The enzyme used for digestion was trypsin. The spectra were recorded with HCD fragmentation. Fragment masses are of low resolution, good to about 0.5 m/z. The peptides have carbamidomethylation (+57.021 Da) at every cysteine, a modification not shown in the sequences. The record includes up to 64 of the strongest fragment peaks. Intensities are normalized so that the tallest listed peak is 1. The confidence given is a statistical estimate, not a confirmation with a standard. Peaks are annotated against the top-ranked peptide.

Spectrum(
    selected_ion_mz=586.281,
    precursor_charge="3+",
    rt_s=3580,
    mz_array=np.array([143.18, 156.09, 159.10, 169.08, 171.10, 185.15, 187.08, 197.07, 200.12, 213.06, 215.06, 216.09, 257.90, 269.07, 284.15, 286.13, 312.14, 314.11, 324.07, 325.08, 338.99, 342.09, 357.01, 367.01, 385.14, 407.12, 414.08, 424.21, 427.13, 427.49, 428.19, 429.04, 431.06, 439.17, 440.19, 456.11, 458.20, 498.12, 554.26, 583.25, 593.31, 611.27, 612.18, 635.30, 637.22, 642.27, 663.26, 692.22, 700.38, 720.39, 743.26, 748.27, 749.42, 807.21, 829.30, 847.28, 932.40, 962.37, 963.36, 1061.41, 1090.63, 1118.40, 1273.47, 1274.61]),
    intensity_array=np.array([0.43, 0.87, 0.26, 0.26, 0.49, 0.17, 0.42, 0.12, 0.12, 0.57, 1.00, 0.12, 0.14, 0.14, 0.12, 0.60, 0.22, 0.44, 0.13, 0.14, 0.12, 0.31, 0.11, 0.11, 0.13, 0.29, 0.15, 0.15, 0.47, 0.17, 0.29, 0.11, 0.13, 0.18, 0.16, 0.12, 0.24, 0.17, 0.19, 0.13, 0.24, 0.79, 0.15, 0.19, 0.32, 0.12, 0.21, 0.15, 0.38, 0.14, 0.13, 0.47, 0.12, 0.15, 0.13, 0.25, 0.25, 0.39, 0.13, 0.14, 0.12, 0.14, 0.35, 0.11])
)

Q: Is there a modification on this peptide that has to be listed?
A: No modification to report.

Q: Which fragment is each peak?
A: y1+ (156.09), y2+ (342.09), y4+ (554.26), y5+ (611.27), y6+ (748.27), y7+ (847.28), y7++ (424.21), y8+ (962.37), y9+ (1061.41), y11+ (1273.47), y11++ (637.22), y12+++ (458.20), b2+ (215.06), b3+ (314.11), b4+ (385.14), y2-H2O+ (324.07), y3-H2O+ (439.17), b2-H2O+ (197.07), a2+ (187.08), a3+ (286.13), y15++ or y7-H2O+ (829.30), imm(W) (159.10), y5+ M+1 (612.18), y6+ M+1 (749.42), y8+ M+1 (963.36), y11+ M+1 (1274.61)

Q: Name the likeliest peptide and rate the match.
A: VDVAVPDVDVHGPDWH
Confidence: 99%

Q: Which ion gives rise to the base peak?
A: m/z 215.06 corresponds to b2+, i.e. the first 2 residues (VD), charge 1+.

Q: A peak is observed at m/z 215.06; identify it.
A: The m/z 215.06 peak is b2+, meaning the first 2 residues (VD), charge 1+.